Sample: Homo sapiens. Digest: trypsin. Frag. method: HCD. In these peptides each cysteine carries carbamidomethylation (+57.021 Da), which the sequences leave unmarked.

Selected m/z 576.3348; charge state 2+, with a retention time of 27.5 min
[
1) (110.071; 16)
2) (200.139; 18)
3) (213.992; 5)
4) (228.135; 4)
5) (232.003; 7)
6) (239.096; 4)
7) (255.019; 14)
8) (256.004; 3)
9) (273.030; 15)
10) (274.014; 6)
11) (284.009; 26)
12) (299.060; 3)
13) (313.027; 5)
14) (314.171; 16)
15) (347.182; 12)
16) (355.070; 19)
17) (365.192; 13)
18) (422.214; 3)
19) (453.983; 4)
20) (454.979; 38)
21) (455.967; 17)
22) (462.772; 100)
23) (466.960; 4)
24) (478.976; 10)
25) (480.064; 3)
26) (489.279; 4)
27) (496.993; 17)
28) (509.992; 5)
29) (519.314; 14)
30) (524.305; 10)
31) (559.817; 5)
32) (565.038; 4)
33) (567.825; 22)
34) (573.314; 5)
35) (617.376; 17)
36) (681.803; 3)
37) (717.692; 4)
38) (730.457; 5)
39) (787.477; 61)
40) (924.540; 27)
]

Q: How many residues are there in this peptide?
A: Peptide length = 10 residues.

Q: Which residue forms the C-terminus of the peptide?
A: It is arginine (R).

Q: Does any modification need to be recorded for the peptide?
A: None to report.

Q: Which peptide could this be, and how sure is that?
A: NIHGLKVNTR
Match confidence: 0.99

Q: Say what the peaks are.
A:
m/z 110.07: imm(H)
m/z 200.14: a2
m/z 228.14: b2
m/z 347.18: b3-H2O
m/z 365.19: b3
m/z 422.21: b4
m/z 462.77: y8++
m/z 489.28: y4
m/z 519.31: y9++
m/z 567.83: p-NH3++
m/z 617.38: y5
m/z 730.46: y6
m/z 787.48: y7
m/z 924.54: y8

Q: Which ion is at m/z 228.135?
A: The m/z 228.135 peak is b2, meaning the first 2 residues (NI), charge 1+.

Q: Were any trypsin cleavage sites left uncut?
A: Missed after K6; count 1.